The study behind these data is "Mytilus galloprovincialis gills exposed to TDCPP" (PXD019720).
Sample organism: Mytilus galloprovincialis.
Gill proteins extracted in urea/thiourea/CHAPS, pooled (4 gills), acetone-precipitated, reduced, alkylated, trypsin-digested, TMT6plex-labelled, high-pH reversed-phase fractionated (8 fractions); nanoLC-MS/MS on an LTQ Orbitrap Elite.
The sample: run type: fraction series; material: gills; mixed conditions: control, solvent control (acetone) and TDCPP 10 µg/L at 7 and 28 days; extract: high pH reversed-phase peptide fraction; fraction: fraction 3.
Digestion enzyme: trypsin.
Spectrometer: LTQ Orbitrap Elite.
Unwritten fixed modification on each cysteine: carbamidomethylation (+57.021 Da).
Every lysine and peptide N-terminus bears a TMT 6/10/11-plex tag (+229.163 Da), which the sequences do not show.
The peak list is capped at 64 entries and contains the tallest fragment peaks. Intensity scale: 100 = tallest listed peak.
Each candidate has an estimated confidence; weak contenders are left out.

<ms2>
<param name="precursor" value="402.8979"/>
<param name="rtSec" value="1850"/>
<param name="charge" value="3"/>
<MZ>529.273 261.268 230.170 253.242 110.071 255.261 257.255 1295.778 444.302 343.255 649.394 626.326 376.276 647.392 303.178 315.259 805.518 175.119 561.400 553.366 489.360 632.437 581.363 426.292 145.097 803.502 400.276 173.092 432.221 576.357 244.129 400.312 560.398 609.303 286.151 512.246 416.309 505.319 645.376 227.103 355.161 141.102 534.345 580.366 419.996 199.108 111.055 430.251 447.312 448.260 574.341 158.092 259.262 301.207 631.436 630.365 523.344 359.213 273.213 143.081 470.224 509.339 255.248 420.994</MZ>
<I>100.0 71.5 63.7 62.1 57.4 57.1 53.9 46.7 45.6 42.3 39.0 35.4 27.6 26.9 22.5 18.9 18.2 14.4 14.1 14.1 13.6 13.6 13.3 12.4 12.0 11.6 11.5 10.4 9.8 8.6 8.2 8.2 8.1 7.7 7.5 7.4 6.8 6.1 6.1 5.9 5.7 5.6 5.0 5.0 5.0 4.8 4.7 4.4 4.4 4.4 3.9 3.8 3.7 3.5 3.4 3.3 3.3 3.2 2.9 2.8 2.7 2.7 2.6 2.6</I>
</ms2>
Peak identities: 175.119 y1 +R, 303.178 y2 +Q, 432.221 y3 +E, 529.273 y4 +P, 626.326 y5 +P, 343.255 b1 +I, 444.302 b2 +T, 581.363 b3 +H, 158.092 y1-NH3, 286.151 y2-NH3, 512.246 y4-NH3, 609.303 y5-NH3, 426.292 b2-H2O, 315.259 a1, 416.309 a2, 553.366 a3, 355.161 internal-PEQ, 110.071 immonium H, 230.170 tag ion
Candidate sequences:
1. ITHPPEQR (near certain, 99%)
Modified residues: only the fixed ones
Precursor mass error: -0.1 ppm
Share of listed intensity explained: 44%
Bonds covered: 7 of 7
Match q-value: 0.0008
From protein: Uncharacterized protein (MGAL_10B033500, A0A8B6GGM8)
Taxon: Mytilus galloprovincialis
Observed mass: 1205.672 Da
Residues whose order the peaks leave open: none